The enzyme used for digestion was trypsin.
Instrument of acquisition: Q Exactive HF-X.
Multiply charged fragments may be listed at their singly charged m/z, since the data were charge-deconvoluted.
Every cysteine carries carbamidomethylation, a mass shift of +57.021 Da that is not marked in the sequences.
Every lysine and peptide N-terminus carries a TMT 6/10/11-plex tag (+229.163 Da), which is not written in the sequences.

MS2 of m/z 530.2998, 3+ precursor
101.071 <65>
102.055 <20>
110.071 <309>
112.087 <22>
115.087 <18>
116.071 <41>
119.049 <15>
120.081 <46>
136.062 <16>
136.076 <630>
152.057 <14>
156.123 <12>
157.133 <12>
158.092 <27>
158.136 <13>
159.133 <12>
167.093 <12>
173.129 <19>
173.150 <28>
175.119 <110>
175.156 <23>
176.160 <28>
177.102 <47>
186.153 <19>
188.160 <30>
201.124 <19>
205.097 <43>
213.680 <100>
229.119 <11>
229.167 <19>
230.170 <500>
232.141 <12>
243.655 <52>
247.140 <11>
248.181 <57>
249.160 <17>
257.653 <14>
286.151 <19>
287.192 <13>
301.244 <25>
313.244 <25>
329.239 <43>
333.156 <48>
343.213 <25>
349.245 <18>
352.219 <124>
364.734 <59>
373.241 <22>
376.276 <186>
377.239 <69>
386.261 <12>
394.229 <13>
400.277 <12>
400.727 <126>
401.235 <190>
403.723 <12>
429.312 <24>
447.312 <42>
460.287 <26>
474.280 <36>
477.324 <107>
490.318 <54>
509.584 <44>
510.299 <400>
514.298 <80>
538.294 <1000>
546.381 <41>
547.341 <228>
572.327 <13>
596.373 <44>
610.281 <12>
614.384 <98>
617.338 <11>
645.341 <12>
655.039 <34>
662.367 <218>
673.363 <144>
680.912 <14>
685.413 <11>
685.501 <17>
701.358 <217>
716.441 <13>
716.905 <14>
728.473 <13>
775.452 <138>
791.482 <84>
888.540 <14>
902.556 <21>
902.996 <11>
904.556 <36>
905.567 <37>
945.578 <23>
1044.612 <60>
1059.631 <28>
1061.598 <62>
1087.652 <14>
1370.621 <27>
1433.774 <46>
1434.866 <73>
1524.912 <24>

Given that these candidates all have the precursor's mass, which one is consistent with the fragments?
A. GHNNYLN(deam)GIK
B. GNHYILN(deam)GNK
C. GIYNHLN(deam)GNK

Final answer: B, GNHYILN(deam)GNK. b and y ions matched to peaks: 4 for A, 10 for B and 7 for C.

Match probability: 99%
Assigned peaks: 110.07 is immonium H; 136.08 is immonium Y; 201.12 is int(LN(deam)-28); 229.12 is int(LN(deam)); 230.17 is whole tag; 287.19 is b1; 373.24 is a2; 376.28 is y1; 401.24 is b2; 490.32 is y2; 510.30 is a3; 538.29 is b3; 547.34 is y3; 645.34 is y4-17; 662.37 is y4; 673.36 is a4; 701.36 is b4; 775.45 is y5; 888.54 is y6